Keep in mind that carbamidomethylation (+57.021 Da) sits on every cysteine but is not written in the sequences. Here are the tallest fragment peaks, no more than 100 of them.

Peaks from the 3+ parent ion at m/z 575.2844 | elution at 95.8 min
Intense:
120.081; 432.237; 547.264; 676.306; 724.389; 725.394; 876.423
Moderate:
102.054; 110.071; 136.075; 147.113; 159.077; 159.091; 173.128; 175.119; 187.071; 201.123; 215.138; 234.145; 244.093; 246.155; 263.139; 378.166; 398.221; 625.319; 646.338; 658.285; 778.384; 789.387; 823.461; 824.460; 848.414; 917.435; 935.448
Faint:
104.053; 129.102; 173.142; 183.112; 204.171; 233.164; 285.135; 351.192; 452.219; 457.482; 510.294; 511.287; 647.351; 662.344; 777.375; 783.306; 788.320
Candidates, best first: {"LFHFTMASLEDWAR": 0.90}
Modified residues: none | Calculated mass: 1722.8188 Da | Mass error: +7.3 ppm | Matched intensity: 62% | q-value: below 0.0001 | Protein match: Importin-beta N-terminal domain-containing protein (TGME49_222380, A0A125YMQ9) | Measured neutral mass: 1722.831 Da
Labelled peaks: {"immonium E": 102.054, "immonium M": 104.053, "immonium H": 110.071, "immonium F": 120.081, "AS internal": 159.077, "immonium W": 159.091, "SL-CO internal": 173.128, "y1": 175.119, "SL-H2O internal": 183.112, "SL internal": 201.123, "a2": 233.164, "y2": 246.155, "FH internal": 285.135, "b3": 398.221, "y3": 432.237, "y4": 547.264, "b5": 646.338, "y5": 676.306, "b6": 777.375, "y6": 789.387, "b7": 848.414, "y7": 876.423, "b8-H2O": 917.435, "b8": 935.448}

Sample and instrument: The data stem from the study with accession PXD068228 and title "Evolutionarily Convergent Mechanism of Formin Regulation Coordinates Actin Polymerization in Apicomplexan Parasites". The sample was prepared from Toxoplasma gondii ME49. Experimental condition: strain: ME49; extract: in-gel tryptic digest. The sample was digested using trypsin. Source instrument: Orbitrap Eclipse.